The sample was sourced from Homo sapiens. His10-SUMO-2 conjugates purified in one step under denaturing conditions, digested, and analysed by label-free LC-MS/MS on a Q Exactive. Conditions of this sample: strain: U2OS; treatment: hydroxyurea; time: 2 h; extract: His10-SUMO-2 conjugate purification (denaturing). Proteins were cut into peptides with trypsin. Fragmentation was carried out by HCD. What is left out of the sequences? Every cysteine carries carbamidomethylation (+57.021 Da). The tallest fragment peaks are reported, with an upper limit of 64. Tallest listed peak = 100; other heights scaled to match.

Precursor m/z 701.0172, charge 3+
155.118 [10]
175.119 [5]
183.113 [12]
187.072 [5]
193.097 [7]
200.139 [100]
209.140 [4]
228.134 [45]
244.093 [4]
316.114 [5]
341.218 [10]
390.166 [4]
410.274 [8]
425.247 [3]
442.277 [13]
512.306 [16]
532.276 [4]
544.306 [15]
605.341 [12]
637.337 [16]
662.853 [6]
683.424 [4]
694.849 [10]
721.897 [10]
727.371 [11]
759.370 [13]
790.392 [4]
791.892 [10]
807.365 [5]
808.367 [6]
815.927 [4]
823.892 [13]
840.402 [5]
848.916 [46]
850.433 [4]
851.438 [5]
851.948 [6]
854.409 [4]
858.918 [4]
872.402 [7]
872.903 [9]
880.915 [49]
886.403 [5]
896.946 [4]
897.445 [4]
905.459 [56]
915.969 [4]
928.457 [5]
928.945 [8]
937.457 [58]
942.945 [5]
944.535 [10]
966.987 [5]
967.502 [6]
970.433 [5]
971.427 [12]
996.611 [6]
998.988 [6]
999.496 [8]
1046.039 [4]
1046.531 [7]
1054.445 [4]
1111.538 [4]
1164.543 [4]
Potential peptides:
#1 NIINEEDADTM[+15.9949]RLQPIGR [99%]
Formula: C86H145N27O32S | Calculated monoisotopic mass: 2100.0270 Da | Error: +1.3 ppm | Matched intensity: 73% | Bonds covered: 10 of 17 | Protein: Remodeling and spacing factor 1 (RSF1, Q96T23) | Species: Homo sapiens | Order not fixed by the main ion series: N1-I2, A8-D9, T10-R12, L13-Q14, P15-G17
Assignments:
155.118 [10] n/a
175.119 [5] y1
183.113 [12] n/a
187.072 [5] internal-DA
193.097 [7] n/a
200.139 [100] a2
209.140 [4] n/a
228.134 [45] b2
244.093 [4] internal-NE
316.114 [5] internal-EDA
341.218 [10] b3
390.166 [4] n/a
410.274 [8] n/a
425.247 [3] y4-17
442.277 [13] y4
512.306 [16] y9-64^2
532.276 [4] n/a
544.306 [15] y9^2
605.341 [12] y11-64^2
637.337 [16] y11^2
662.853 [6] y12-64^2
683.424 [4] y6
694.849 [10] y12^2
721.897 [10] n/a
727.371 [11] y13-64^2
759.370 [13] y13^2
790.392 [4] n/a
791.892 [10] y14-64^2
807.365 [5] n/a
808.367 [6] n/a
815.927 [4] n/a
823.892 [13] y14^2
840.402 [5] n/a
848.916 [46] y15-64^2
850.433 [4] n/a
851.438 [5] n/a
851.948 [6] n/a
854.409 [4] n/a
858.918 [4] n/a
872.402 [7] y15-17^2
872.903 [9] y15-17^2 M+1
880.915 [49] y15^2
886.403 [5] n/a
896.946 [4] n/a
897.445 [4] n/a
905.459 [56] y16-64^2
915.969 [4] n/a
928.457 [5] y16-18^2
928.945 [8] y16-17^2
937.457 [58] y16^2
942.945 [5] n/a
944.535 [10] n/a
966.987 [5] n/a
967.502 [6] n/a
970.433 [5] n/a
971.427 [12] n/a
996.611 [6] n/a
998.988 [6] n/a
999.496 [8] n/a
1046.039 [4] n/a
1046.531 [7] n/a
1054.445 [4] n/a
1111.538 [4] n/a
1164.543 [4] n/a